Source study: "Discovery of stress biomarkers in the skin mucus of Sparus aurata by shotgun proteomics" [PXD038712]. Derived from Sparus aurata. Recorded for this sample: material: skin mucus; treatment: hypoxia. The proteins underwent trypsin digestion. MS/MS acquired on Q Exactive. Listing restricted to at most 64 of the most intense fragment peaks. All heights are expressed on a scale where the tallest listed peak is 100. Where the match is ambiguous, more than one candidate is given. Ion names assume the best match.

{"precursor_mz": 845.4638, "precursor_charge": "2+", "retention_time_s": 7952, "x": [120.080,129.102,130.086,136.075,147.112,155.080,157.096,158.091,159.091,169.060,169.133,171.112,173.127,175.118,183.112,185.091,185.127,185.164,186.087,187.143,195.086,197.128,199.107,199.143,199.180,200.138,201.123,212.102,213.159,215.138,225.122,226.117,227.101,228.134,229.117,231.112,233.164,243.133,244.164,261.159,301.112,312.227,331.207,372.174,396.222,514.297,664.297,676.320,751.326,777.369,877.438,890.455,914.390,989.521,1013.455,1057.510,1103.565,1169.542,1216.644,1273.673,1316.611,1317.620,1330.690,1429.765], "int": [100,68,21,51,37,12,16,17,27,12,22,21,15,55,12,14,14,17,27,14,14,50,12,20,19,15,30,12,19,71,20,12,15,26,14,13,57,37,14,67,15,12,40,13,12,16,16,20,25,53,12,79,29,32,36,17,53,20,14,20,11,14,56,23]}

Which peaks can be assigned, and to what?
y1: 175.118
y3: 331.207
y6: 676.320
y7: 777.369
y8: 890.455
y9: 989.521
y10: 1103.565
y11: 1216.644
y12: 1273.673
y13: 1330.690
y14: 1429.765
b2: 261.159
y1-17: 158.091
a2: 233.164
internal GGL: 228.134
F immonium: 120.080

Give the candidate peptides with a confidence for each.
LFVGGLNVLTTEDGVR
Match confidence: 0.99
Further peaks fit a co-eluting peptide: ELEFGVVYSC(cam)LEDK (2+), giving y1 147.112, b2 243.133, b3 372.174, y5 664.297, y6 751.326, y7 914.390, y8 1013.455, y10 1169.542, y11 1316.611